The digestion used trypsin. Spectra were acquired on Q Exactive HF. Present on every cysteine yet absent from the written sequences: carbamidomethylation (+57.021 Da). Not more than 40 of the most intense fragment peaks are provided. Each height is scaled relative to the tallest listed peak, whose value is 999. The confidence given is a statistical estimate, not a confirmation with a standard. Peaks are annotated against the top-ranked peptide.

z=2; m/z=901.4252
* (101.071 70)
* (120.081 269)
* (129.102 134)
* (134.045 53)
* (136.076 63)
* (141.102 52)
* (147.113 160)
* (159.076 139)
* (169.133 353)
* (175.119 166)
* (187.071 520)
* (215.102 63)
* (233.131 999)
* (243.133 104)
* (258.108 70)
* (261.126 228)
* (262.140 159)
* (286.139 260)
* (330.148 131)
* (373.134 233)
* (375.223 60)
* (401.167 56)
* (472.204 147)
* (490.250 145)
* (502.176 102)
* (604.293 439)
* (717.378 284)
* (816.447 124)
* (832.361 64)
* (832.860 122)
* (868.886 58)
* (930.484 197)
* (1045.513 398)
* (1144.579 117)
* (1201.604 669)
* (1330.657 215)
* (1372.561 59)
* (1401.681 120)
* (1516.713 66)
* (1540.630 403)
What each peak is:
y11 1201.60
b2 187.07
y5 604.29
y9 1045.51
y6 717.38
b3 286.14
internal DAEG 373.13
y12 1330.66
y8 930.48
y1 147.11
y2 262.14
b5 472.20
y4 490.25
a2 159.08
y1-H2O 129.10
y7 816.45
y13 1401.68
y10 1144.58
internal AEG 258.11
y14 1516.71
internal VD 215.10
y3 375.22
b4 401.17
Best hit: GEVDAEGVDNVINN(+0.98)LDK (prob. 95%)
PTMs: deamidation on N14
Calculated mass: 1800.8378 Da
Intensity explained: 59%
Cleavages seen: 15 of 16
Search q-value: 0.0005
Protein match: Otoancorin (Otoa, A0A2B4SUC9)
Protein positions: 527-543
Organism: Stylophora pistillata
Neutral mass: 1800.836 Da
Order not fixed by the main ion series: G1-E2